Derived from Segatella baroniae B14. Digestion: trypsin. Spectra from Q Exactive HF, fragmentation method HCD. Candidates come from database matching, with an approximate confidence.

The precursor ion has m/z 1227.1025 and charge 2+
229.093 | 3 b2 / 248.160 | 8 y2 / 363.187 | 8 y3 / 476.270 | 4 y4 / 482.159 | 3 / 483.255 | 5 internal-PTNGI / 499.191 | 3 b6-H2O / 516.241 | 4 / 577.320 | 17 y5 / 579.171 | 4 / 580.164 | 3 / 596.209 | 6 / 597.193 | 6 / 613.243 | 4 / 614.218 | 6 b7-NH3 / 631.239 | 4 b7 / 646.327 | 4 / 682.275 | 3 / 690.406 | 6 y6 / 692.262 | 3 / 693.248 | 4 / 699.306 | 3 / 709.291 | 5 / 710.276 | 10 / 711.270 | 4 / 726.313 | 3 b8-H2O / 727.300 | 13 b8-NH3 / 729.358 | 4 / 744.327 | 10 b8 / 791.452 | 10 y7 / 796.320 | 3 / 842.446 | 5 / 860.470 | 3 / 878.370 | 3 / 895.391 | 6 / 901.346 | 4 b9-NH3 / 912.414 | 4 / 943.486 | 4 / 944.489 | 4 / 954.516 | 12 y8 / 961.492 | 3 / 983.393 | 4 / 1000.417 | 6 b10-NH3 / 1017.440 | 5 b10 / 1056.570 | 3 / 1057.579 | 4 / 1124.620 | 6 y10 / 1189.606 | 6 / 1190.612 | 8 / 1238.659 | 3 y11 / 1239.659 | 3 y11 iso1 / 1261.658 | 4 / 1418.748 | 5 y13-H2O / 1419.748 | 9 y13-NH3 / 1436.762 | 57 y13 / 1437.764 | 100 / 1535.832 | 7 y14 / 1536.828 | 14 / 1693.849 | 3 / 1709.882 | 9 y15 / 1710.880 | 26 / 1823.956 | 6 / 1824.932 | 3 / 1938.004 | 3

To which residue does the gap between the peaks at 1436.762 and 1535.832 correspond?
Observed difference: 99.070. Matching residue: valine (V). Residue mass: 99.068.

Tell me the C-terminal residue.
Lysine, K.

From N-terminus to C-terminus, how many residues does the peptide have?
Residue count: 23.

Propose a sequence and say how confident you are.
NNGGSSNIC[+71.0371]VPTNGIYTITIDTK
P(correct): 0.90
Other possibilities: none

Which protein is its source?
Outer membrane protein (PBR_0330, D8DXY1), residues 253 to 275.

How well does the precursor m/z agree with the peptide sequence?
The deviation from the calculated m/z of 1227.1025 is 0.0 ppm.

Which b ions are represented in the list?
b2, b7, b8 and b10.